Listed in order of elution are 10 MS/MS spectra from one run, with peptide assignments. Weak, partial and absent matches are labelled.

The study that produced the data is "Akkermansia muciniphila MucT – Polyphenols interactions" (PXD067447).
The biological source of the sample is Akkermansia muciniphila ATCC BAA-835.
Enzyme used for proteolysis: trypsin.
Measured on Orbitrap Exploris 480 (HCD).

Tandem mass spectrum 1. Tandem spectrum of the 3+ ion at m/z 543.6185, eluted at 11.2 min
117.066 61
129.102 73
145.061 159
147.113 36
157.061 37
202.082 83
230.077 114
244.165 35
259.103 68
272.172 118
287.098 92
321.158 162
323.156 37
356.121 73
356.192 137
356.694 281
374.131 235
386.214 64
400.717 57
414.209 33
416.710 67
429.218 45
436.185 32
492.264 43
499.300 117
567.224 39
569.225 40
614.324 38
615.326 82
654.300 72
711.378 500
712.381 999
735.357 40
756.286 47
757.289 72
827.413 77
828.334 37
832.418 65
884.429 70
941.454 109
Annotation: 147.113 = y1 +K, 735.357 = y7, 832.418 = y8 +P, 416.710 = y8²⁺, 429.218 = b3 +YKH, 129.102 = y1-H2O
Possible identities:
- YKHAPSLPNSVNSSK (confidence 90%)
Mods: none; Explained intensity: 7%; Species: Akkermansia muciniphila; Observed mass: 1627.834 Da
Likely co-fragmented peptide: SGGGDPDLNPR, 2+, precursor 542.76. Ions: 145.061 = b2, 202.082 = b3, 259.103 = b4, 272.172 = y2, 374.131 = b5, 386.214 = y3, 499.300 = y4, 614.324 = y5, 711.378 = y6

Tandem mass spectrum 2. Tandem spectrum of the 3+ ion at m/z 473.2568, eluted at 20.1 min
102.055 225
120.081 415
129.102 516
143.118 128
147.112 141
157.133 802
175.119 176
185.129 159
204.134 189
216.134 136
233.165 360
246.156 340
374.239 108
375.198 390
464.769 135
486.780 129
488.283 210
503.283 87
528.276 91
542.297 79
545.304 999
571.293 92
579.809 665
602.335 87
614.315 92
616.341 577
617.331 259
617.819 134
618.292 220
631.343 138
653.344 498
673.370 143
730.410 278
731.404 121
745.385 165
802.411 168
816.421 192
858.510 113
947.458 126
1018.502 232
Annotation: 175.119 = y1 +R, 246.156 = y2 +A, 375.198 = y3 +E, 488.283 = y4 +L, 545.304 = y5 +G, 616.341 = y6 +A, 745.385 = y7 +E, 816.421 = y8 +A, 947.458 = y9 +M, 1018.502 = y10 +A, 185.129 = b2 +AI, 602.335 = b6, 673.370 = b7 +A, 802.411 = b8 +E, 528.276 = y5-NH3, 157.133 = a2, 216.134 = int SK, 102.055 = E immonium
Possible identities:
- AISKAMAEAGLEAR (confidence 99%)
Mods: none; Explained intensity: 52%; Species: Akkermansia muciniphila; Observed mass: 1416.749 Da

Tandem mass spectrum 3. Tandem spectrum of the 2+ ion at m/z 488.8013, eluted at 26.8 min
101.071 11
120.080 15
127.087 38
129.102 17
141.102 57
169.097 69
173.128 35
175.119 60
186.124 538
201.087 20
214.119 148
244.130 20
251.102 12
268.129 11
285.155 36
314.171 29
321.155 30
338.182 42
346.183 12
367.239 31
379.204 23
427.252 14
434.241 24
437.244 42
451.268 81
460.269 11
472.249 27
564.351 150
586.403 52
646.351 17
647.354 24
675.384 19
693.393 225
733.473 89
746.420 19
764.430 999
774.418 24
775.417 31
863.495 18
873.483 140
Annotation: 586.403 = y5, 733.473 = y6 +F, 367.239 = y6²⁺, 244.130 = b3 +SGV, 129.102 = y1-H2O, 120.080 = F immonium
Possible identities:
- SGVFGLRLK (confidence 90%)
Mods: none; Explained intensity: 7%; Species: Akkermansia muciniphila; Observed mass: 975.588 Da
Likely co-fragmented peptide: NVAEILYR, 2+, precursor 489.27. Ions: 175.119 = y1, 214.119 = b2, 285.155 = b3, 338.182 = y2, 451.268 = y3, 564.351 = y4, 693.393 = y5, 764.430 = y6, 863.495 = y7

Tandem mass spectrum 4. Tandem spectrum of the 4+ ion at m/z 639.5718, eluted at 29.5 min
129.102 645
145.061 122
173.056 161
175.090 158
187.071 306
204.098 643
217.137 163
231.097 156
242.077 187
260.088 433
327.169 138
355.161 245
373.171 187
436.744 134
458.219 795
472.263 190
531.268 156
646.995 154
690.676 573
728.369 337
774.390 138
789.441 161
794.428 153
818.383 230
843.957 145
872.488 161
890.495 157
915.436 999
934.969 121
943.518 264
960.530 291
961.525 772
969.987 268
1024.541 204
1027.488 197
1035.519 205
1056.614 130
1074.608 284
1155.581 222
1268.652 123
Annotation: 531.268 = y4, 818.383 = y7 +GET, 915.436 = y8 +P, 458.219 = y8²⁺, 969.987 = y17²⁺, 646.995 = y17³⁺, 690.676 = y18³⁺ +M, 728.369 = y19³⁺ +I, 173.056 = b2 +DG, 260.088 = b3 +S, 373.171 = b4 +L, 242.077 = b3-H2O, 355.161 = b4-H2O, 145.061 = a2, 187.071 = int AD, 231.097 = int ET, 327.169 = int TPQ
Possible identities:
- DGSLIMADDDRLPLKPGETPQMR (confidence 90%)
Mods: none; Explained intensity: 49%; Species: Akkermansia muciniphila; Observed mass: 2554.258 Da

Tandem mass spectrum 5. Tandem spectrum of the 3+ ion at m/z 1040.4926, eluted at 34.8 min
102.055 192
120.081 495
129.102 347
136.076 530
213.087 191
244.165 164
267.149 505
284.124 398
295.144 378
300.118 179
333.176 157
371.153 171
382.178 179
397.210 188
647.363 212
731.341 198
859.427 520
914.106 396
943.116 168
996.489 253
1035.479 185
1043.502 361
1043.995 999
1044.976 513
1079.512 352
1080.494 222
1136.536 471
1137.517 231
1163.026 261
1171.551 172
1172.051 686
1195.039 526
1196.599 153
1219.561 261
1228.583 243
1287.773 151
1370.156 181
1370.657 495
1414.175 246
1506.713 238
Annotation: 333.176 = y3 +GEK, 647.363 = y5 +WK, 859.427 = y7 +PD, 996.489 = y8 +H, 1043.502 = y18²⁺, 1171.551 = y21²⁺ +ANA, 295.144 = b2 +FF, 382.178 = b3 +S, 129.102 = y1-H2O, 1163.026 = y21-NH3²⁺, 1219.561 = y22-NH3²⁺, 267.149 = a2, 284.124 = int PDA, 300.118 = int SPD, 397.210 = int PDAL, 102.055 = E immonium, 120.081 = F immonium
Possible identities:
- FFSPDALANAPEGFECLDAKHPDWKGEK (confidence 90%)
Mods: none; Explained intensity: 40%; Species: Akkermansia muciniphila; Observed mass: 3118.456 Da

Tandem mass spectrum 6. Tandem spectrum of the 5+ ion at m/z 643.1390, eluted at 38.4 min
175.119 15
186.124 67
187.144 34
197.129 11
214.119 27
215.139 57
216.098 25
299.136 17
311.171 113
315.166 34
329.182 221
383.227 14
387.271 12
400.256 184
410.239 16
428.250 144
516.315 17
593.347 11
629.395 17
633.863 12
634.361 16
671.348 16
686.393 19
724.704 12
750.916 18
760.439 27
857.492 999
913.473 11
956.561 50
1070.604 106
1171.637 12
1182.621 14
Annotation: none
Possible identities: unassigned
Observed mass: 3210.659 Da
Part of the spectrum fits: LTNVPMLEVLR, 2+, precursor 642.87. Ions: 175.119 = y1, 215.139 = b2, 329.182 = b3, 387.271 = y3, 428.250 = b4, 516.315 = y4, 629.395 = y5, 760.439 = y6, 857.492 = y7, 956.561 = y8, 1070.604 = y9

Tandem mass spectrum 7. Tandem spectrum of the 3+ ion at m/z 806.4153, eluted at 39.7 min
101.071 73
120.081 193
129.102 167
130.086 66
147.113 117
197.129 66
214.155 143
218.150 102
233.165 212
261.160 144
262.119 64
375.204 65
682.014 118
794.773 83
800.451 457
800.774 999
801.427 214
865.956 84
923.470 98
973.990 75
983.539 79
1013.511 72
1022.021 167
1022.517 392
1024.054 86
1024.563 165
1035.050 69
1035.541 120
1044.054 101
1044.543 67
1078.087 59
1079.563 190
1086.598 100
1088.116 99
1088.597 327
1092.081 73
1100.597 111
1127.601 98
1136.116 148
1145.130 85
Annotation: 147.113 = y1 +K, 983.539 = y9, 1022.021 = y19²⁺, 261.160 = b2 +IF, 375.204 = b3 +N, 1013.511 = b18²⁺, 129.102 = y1-H2O, 130.086 = y1-NH3, 233.165 = a2, 120.081 = F immonium, 1022.517 = y19²⁺ iso1
Possible identities:
- IFNPTDFNASDIVSTFKKGGMK (confidence 60%)
Observed mass: 2416.224 Da

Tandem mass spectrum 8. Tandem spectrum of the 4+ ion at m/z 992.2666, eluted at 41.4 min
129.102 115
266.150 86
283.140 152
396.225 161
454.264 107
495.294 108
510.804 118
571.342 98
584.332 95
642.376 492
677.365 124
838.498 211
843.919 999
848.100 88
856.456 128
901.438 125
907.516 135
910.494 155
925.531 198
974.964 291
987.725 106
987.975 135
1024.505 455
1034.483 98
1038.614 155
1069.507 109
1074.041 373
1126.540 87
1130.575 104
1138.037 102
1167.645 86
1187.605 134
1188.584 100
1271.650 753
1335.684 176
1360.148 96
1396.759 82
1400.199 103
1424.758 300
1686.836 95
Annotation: 1686.836 = y15, 843.919 = y15²⁺, 901.438 = y16²⁺ +D, 974.964 = y17²⁺ +F, 1024.505 = y18²⁺ +V, 1074.041 = y19²⁺ +V, 1130.575 = y20²⁺ +L, 1187.605 = y21²⁺ +N, 1271.650 = y23²⁺ +PA, 848.100 = y23³⁺, 1335.684 = y25²⁺ +GA, 1400.199 = y26²⁺ +E, 571.342 = b5, 642.376 = b6 +A, 838.498 = b8 +PV, 925.531 = b9 +S, 1038.614 = b10 +L, 584.332 = b11²⁺ +E, 677.365 = b13²⁺ +EG, 1424.758 = b14 +A, 910.494 = b18²⁺, 907.516 = b9-H2O, 454.264 = b9-H2O²⁺, 510.804 = b10-H2O²⁺, 1396.759 = a14, 283.140 = int PAN, 396.225 = int PANL, 495.294 = int PANLV
Possible identities:
- RLMGLAPVSLEEGAPANLVVFDPEGETPVTDETLRSR (confidence 90%)
Mods: none; Explained intensity: 84%; Species: Akkermansia muciniphila; Observed mass: 3965.037 Da

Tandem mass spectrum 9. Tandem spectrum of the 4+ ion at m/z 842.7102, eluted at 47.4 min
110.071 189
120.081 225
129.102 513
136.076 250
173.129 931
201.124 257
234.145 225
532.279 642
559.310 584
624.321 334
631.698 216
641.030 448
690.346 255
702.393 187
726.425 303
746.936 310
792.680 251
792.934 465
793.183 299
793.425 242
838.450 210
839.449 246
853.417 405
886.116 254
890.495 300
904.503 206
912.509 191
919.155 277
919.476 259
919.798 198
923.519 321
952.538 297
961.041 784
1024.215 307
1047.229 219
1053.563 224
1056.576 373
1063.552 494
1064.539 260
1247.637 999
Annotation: 234.145 = y2 +SK, 559.310 = y5 +PID, 690.346 = y6 +M, 853.417 = y7 +Y, 1063.552 = y9 +PI, 532.279 = y9²⁺, 1247.637 = y11 +PS, 624.321 = y11²⁺, 1024.215 = y28³⁺, 1056.576 = y29³⁺ +P, 792.680 = y29⁴⁺, 201.124 = b2 +SL, 961.041 = b18²⁺, 641.030 = b18³⁺, 129.102 = y1-H2O, 952.538 = b18-NH3²⁺, 173.129 = a2, 838.450 = precursor-NH3⁴⁺, 120.081 = F immonium, 136.076 = Y immonium, 792.934 = y29⁴⁺ iso1, 793.183 = y29⁴⁺ iso2
Possible identities:
- SLPPAAVNGIRFVLKEPMSLPSPIYMPIDSK (confidence 90%)
Mods: none; Explained intensity: 68%; Species: Akkermansia muciniphila; Observed mass: 3366.812 Da

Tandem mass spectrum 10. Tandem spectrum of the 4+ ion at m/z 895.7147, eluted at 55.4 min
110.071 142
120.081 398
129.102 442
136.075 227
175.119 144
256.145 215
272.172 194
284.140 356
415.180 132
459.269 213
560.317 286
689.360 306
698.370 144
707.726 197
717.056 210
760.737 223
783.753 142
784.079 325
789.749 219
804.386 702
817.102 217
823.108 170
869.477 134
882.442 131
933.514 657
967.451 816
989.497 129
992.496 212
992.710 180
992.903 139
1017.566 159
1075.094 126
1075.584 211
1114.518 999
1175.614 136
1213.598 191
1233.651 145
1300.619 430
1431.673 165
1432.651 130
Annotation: 175.119 = y1 +R, 459.269 = y5, 560.317 = y6 +T, 689.360 = y7 +E, 804.386 = y8 +D, 967.451 = y9 +Y, 1114.518 = y10 +F, 1213.598 = y11 +V, 1300.619 = y12 +S, 1431.673 = y13 +M, 698.370 = b12²⁺, 933.514 = b16²⁺, 717.056 = b18³⁺ +PW, 760.737 = b19³⁺ +M, 789.749 = b20³⁺ +S, 1233.651 = b21²⁺ +V, 1175.614 = b20-NH3²⁺, 256.145 = int PW-CO, 284.140 = int PW, 415.180 = int PWM, 120.081 = F immonium, 136.075 = Y immonium
Possible identities:
- NGEQVRIAREIEKTLQPWMSVFYDETGAVGR (confidence 90%)
Mods: none; Explained intensity: 68%; Species: Akkermansia muciniphila; Observed mass: 3578.830 Da